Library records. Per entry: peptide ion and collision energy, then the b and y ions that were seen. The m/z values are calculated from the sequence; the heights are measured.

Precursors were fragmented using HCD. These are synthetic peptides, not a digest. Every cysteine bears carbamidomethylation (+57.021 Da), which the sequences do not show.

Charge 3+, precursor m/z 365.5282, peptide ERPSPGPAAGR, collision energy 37
- (175.119;56) = y1
- (286.151;46) = b2
- (303.178;60) = y3
- (374.215;100) = y4
- (470.236;55) = b4
- (471.267;59) = y5
- (528.289;43) = y6
- (624.310;56) = b6

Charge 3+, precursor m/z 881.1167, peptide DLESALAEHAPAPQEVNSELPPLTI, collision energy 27
- (132.102;7) = y1
- (229.118;11) = b2
- (233.150;50) = y2
- (358.161;7) = b3
- (443.286;9) = y4
- (516.230;5) = b5
- (540.339;100) = y5
- (603.293;3) = b12++
- (629.314;8) = b6
- (715.849;5) = b14++
- (780.370;15) = b15++
- (829.905;11) = b16++
- (930.442;8) = b18++
- (994.963;13) = b19++
- (1037.490;16) = b10
- (1051.505;18) = b20++
- (1205.580;43) = b12

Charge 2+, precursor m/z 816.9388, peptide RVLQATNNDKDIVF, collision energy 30
- (256.177;5) = b2
- (369.261;10) = b3
- (497.319;10) = b4
- (568.357;7) = b5
- (570.810;3) = b10++
- (628.323;100) = b11++
- (669.404;7) = b6
- (684.865;48) = b12++
- (734.399;23) = b13++
- (783.447;8) = b7
- (897.490;7) = b8
- (1012.517;14) = b9
- (1140.612;5) = b10